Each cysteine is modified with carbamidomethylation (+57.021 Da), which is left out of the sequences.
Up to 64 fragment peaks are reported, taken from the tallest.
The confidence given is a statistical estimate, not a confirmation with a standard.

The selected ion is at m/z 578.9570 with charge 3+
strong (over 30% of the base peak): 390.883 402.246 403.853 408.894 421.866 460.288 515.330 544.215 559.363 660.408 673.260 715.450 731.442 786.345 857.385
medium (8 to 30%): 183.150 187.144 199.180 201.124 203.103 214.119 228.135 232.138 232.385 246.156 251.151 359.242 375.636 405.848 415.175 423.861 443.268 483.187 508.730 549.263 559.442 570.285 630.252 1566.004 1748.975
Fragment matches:
201.124 → internal-TV
359.242 → y3+
415.175 → b3+
443.268 → y4-NH3+
460.288 → y4+
483.187 → internal-SHEE
544.215 → b4+
559.363 → y5+
660.408 → y6+
673.260 → b5+
731.442 → y7+
786.345 → b6+
857.385 → b7+
Sequences that fit:
1) (+43.01)-FSHEEIAM(+15.99)ATVTALR | 0.85
2) none of these | 0.15
Chemical formula: C74H119N21O25S
Precursor error: +4.9 ppm
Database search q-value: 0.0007
From protein: Fructose-bisphosphate aldolase A (ALDOA, P04075)
Protein's organism: Homo sapiens
Neutral mass: 1733.849 Da

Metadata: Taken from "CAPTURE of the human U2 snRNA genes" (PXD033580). Sample: Homo sapiens. The sample: strain: HEK293 stably expressing dCas9BAP and BirA; material: crosslinked chromatin; treatment: no guide (dCas9 alone); extract: streptavidin pull-down of biotinylated dCas9 (CAPTURE). Protein cleavage by trypsin. The peptide ions were fragmented by HCD; the mass spectrometer was Q Exactive.